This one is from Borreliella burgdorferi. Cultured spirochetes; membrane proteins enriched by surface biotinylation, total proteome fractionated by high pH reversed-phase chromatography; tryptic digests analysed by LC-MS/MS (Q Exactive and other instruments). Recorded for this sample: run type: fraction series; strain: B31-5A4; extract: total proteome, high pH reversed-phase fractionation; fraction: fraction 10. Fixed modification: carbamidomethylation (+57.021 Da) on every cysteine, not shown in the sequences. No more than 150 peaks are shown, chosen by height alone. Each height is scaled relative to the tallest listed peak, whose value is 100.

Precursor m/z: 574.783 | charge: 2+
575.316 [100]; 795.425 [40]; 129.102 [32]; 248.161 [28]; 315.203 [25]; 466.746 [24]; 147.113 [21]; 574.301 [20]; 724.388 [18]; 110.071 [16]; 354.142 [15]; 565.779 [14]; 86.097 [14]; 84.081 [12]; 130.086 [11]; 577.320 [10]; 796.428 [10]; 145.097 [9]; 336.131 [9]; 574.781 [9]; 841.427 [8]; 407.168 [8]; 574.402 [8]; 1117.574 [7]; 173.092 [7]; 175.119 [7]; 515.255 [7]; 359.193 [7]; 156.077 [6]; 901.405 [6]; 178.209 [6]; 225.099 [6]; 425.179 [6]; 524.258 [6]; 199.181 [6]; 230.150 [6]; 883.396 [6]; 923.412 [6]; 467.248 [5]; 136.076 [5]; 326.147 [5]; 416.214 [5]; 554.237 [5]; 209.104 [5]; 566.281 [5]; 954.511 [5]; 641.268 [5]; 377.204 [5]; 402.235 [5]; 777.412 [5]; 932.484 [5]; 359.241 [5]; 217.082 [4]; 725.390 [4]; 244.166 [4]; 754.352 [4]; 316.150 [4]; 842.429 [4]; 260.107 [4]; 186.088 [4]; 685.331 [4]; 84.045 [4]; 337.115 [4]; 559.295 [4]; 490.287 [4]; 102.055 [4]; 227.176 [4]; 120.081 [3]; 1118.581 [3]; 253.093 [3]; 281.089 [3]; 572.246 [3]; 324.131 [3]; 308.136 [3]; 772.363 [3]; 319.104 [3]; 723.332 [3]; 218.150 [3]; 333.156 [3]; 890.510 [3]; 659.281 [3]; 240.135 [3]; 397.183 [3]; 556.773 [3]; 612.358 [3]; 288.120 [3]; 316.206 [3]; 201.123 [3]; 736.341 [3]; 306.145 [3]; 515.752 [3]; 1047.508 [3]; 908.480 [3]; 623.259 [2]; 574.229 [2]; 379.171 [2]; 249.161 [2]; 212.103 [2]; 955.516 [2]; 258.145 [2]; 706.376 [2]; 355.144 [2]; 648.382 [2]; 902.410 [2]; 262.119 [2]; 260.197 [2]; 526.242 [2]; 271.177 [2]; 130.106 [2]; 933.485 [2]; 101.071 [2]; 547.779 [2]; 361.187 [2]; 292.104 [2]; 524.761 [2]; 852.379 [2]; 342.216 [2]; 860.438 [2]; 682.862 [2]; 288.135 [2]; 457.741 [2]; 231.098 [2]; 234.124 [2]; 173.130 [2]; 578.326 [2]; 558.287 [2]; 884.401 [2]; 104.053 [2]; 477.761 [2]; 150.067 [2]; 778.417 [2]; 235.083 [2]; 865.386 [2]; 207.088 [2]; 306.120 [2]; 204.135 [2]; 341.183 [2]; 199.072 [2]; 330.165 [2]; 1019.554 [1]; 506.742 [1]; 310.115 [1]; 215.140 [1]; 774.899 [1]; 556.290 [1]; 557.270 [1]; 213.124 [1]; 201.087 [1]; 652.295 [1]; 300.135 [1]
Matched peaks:
ion	m/z
y1	147.113
y2	248.161
y3	377.204
y4	490.287
y5	577.320
y6	724.388
y7	795.425
y8	932.484
y8(2+)	466.746
y9	1047.508
y9(2+)	524.258
b2	217.082
b3	354.142
b4	425.179
b5	572.246
b6	659.281
b7	772.363
b8	901.405
y1-H2O	129.102
y1-NH3	130.086
y2-H2O	230.150
y3-H2O	359.193
y6-H2O	706.376
y7-H2O	777.412
y8-H2O(2+)	457.741
y9-H2O(2+)	515.255
b2-H2O	199.072
b3-H2O	336.131
b3-NH3	337.115
b4-H2O	407.168
b5-H2O	554.237
b6-H2O	641.268
b7-H2O	754.352
b8-H2O	883.396
a3	326.147
a4	397.183
precursor-H2O(2+)	565.779
precursor(2+)	574.781
internal-SL-CO	173.130
internal-SL	201.123
internal-HA	209.104
internal-N[Deamidated]H-CO	225.099
internal-ET	231.098
internal-N[Deamidated]H	253.093
internal-AFS-H2O	288.135
internal-AFS	306.145
internal-N[Deamidated]HA	324.131
internal-SLE	330.165
Imm-E-H2O	84.045
Imm-K-NH3	84.081
Imm-L/I	86.097
Imm-E	102.055
Imm-H	110.071
Imm-F	120.081
y1-H2O isotope	130.106
y2 isotope	249.161
b3 isotope	355.144
y8(2+) isotope	467.248
y9-H2O(2+) isotope	515.752
y9(2+) isotope	524.761
precursor-H2O(2+) isotope	566.281
y5 isotope	578.326
y6 isotope	725.390
y7-H2O isotope	778.417
y7 isotope	796.428
b8-H2O isotope	884.401
b8 isotope	902.410
y8 isotope	933.485
Leading candidate: TN[Deamidated]HAFSLETK (confidence 0.99)
Formula: C50H77N13O18
Calculated monoisotopic mass: 1147.5510 Da
Observed mass: 1147.551 Da